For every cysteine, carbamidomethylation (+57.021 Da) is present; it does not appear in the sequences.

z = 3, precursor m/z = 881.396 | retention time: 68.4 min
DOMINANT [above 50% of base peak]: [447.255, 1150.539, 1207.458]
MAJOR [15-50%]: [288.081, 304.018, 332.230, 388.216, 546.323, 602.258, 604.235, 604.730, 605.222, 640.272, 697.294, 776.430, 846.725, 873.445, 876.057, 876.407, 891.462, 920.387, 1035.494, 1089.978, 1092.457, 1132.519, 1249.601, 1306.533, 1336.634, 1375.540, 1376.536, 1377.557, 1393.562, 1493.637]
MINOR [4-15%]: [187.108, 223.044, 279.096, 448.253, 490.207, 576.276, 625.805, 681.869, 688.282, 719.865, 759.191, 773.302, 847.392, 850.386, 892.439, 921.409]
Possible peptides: not identified

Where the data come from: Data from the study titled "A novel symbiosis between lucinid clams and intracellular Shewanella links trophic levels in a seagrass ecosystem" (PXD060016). Metaproteomic study of gill tissue from the lucinid clam Loripes orbiculatus collected in intertidal seagrass meadows at two sites, characterising the sulfur-oxidizing symbiont and a novel intracellular Shewanella symbiont. Twenty specimens (10 per site) were analysed. Gill proteins extracted in SDT buffer and digested with trypsin by FASP; 800 ng of peptides separated on a 75 cm C18 column with a 140 min gradient; Q Exactive HF data-dependent top-15 HCD acquisition. Recorded for this sample: organism: Loripes orbiculatus with symbionts (Candidatus Thiodiazotropha taylori, Shewanella sp.); material: gill tissue; setting: intertidal seagrass sediment. Proteins were digested with trypsin. Note that the data were acquired on Q Exactive HF with HCD fragmentation.